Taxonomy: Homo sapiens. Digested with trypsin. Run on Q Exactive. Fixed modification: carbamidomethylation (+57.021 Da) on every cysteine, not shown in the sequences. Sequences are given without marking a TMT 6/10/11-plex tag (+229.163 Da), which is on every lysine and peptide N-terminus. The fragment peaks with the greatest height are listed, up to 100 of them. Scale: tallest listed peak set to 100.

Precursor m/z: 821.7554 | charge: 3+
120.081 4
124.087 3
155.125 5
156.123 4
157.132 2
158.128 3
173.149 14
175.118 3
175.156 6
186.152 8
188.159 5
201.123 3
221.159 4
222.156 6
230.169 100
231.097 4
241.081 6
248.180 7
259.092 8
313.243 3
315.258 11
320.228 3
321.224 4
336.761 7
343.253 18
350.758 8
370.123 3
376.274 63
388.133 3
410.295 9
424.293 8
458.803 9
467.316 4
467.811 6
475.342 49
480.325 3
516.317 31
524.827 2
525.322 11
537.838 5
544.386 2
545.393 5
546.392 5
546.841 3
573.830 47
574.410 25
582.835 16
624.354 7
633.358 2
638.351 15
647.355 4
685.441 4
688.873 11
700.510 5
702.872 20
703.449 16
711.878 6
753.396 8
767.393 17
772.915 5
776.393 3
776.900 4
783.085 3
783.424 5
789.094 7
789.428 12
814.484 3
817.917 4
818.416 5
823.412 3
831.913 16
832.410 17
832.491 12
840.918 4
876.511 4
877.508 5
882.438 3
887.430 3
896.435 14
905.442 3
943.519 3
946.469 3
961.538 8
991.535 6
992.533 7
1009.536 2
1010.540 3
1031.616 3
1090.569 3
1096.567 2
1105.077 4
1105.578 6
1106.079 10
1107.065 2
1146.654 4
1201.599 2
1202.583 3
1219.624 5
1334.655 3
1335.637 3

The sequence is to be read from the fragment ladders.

From precursor m/z 821.7554 and charge 3+, the neutral mass comes to 2462.244 Da.

From a start of water plus a proton (19.018), the y ions read from the C-terminal end:
y1 376.274: +357.256 = K(+229.16)
y2 475.342: +99.068 = V
y3 574.410: +99.068 = V
y4 703.449: +129.039 = E
y5 832.491: +129.042 = E
y6 961.538: +129.047 = E
y7 1090.569: +129.031 = E
y8 1219.624: +129.055 = E
y9 1334.655: +115.031 = D
Between the last y ion and the whole peptide (MH+): 1128.60 = a gap of unknown composition

b series, read from the N-terminus, starting from a proton (1.007):
b1 343.253: +342.246 = L/I with the terminal +229.16
b2 700.510: +357.257 = K(+229.16)

Joining the ladders at b 700.510 and y 1334.655: 429.09 = a gap of unknown composition

The steps fix LK[gap 429.09]DEEEEEVVK, where a mass stands for residues that they leave open. I and L are not distinguished.

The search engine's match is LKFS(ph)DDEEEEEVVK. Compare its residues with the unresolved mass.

The gap of 429.09 is FS(ph)D, calculated 429.094.
Calculated mass 2462.244 Da; observed 2462.244 Da.

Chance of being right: 99%
Ions assigned: {"immonium F": 120.081, "cleaved tag": 230.169, "EE-CO internal": 231.097, "EE-H2O internal": 241.081, "EE internal": 259.092, "a(1)": 315.258, "b(1)": 343.253, "b(2)^2+": 350.758, "EEE-H2O internal": 370.123, "y(1)": 376.274, "EEE internal": 388.133, "b(3)^2+": 424.293, "b(4)-H3PO4^2+": 458.803, "y(2)": 475.342, "b(5)-H3PO4^2+": 516.317, "b(6)-H3PO4^2+": 573.830, "y(3)": 574.410, "b(7)-H3PO4^2+": 638.351, "y(4)-H2O": 685.441, "b(2)": 700.510, "b(8)-H3PO4^2+": 702.872, "y(4)": 703.449, "b(9)-H3PO4^2+": 767.393, "precursor-H3PO4^3+": 789.094, "precursor-H3PO4^3+ isotope": 789.428, "y(5)-H2O": 814.484, "b(10)-H3PO4^2+": 831.913, "b(10)-H3PO4^2+ isotope": 832.410, "y(5)": 832.491, "b(11)-H3PO4^2+": 896.435, "y(6)-H2O": 943.519, "y(6)": 961.538, "b(5)-H3PO4": 1031.616, "y(7)": 1090.569, "b(6)-H3PO4": 1146.654, "y(8)": 1219.624, "y(9)": 1334.655}